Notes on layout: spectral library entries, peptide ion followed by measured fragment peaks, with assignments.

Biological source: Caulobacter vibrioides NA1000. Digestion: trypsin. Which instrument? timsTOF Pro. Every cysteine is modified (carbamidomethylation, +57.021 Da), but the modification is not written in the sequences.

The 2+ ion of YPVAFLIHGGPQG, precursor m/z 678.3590
261.126[30] (b2),
264.172[25],
268.169[25] (internal PVA),
284.117[24],
288.148[25],
291.132[23],
310.125[23],
312.169[31],
357.172[26],
360.197[46] (b3),
405.217[31],
413.239[23],
432.239[55],
451.243[23],
461.248[29],
464.222[38],
475.259[45],
476.753[27],
495.258[24],
500.319[27],
510.285[23],
515.787[33],
528.324[25] (internal PVAFL),
531.273[26],
552.259[52] (y6),
571.298[56],
572.341[28],
573.809[28],
576.315[23],
577.296[27],
578.304[36] (b5),
596.822[27] (y12²⁺),
597.323[56],
626.800[33],
627.839[33],
628.820[24],
636.315[25],
640.845[42] (b12²⁺),
661.313[37],
662.807[24],
669.835[44],
669.849[73] (parent-NH3²⁺),
675.962[27],
681.404[27],
701.323[24],
772.469[24],
779.423[25],
796.459[48],
838.468[23],
893.510[25],
925.493[87] (y9),
943.484[24],
954.385[25],
956.407[24],
956.559[23],
978.533[31],
980.517[44] (b9-H2O),
996.522[100] (y10),
997.552[26],
1028.496[27],
1078.564[25] (y11-NH3),
1095.599[54] (y11),
1211.584[39],
1242.606[25]
Confidence: 99%